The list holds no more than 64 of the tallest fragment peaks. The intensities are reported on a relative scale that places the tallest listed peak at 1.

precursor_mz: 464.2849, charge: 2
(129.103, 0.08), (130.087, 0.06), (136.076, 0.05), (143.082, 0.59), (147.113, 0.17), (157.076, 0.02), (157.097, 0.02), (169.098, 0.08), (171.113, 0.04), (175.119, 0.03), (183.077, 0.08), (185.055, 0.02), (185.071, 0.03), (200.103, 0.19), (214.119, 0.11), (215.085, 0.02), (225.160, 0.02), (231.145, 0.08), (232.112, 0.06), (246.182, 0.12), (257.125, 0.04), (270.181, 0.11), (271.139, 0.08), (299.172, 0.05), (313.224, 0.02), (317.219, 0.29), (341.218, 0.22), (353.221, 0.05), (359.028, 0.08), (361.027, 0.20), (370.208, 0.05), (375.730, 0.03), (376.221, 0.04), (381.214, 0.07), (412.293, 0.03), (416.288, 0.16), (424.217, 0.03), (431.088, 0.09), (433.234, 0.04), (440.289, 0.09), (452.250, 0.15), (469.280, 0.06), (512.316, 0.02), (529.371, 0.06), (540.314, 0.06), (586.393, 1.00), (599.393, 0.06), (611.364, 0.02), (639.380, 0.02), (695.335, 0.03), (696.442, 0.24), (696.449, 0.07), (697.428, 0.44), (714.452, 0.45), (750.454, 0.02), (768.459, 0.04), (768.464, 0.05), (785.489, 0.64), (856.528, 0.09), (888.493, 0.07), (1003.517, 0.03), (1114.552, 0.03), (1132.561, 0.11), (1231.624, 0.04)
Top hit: AAAQGLVAVK - very strong, 99%
Molecular formula: C41H74N12O12 | Mass error: +0.4 ppm | Matched intensity: 68% | From protein: Elongation factor Ts, mitochondrial (LOC113493195, A0A7E5VEY4) | Organism: Trichoplusia ni | Measured neutral mass: 926.555 Da | Residues the ladder does not order: none
Annotation: 129.103 y1-H2O; 130.087 y1-NH3; 143.082 b2; 147.113 y1; 171.113 int. GL; 200.103 int. AQ; 214.119 b3; 246.182 y2; 257.125 int. AQG; 270.181 int. GLV; 271.139 int. AAQ; 299.172 int. QGL; 317.219 y3; 341.218 int. GLVA; 370.208 int. AQGL; 416.288 y4; 529.371 y5; 586.393 y6; 697.428 y7-NH3; 714.452 y7; 768.459 y8-NH3; 785.489 y8; 856.528 y9

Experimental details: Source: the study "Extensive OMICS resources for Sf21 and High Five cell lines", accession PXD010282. Organisms in this study: Spodoptera frugiperda and Trichoplusia ni. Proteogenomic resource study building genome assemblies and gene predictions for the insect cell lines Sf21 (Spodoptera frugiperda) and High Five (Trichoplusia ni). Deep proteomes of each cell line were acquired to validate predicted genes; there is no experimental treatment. The sample: strain: High Five; material: cells; extract: tryptic peptides, high pH reversed-phase prefractionated; method: MaxQuant Andromeda peak list, HCD FTMS. Enzymatic digestion was performed using trypsin. Fragment m/z values are singly charged equivalents where a charge could be assigned, and as recorded otherwise.